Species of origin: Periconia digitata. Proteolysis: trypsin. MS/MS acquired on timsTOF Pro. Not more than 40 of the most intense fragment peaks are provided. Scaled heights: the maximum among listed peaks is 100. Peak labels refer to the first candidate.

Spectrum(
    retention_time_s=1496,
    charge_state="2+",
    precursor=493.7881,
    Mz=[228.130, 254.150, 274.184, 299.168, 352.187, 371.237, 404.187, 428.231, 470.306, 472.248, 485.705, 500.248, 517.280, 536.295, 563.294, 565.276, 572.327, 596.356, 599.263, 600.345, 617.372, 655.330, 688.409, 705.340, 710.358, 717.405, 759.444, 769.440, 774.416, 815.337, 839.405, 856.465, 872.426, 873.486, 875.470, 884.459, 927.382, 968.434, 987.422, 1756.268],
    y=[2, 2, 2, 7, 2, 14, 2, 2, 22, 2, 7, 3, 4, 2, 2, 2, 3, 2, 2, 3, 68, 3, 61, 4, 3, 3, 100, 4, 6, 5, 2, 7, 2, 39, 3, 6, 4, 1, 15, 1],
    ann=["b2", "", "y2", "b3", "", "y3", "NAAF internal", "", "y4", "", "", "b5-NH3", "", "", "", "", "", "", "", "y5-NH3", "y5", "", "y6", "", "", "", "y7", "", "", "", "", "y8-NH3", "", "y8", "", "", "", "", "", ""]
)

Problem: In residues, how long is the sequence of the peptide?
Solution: 9 residues long.

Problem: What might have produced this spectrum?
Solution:
  LNAAFVPVR (almost certain, 99%)

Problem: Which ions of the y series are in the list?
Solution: y2, y3, y4, y5, y6, y7 and y8.

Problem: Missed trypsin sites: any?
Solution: Zero missed sites.

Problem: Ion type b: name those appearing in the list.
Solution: b2 and b3.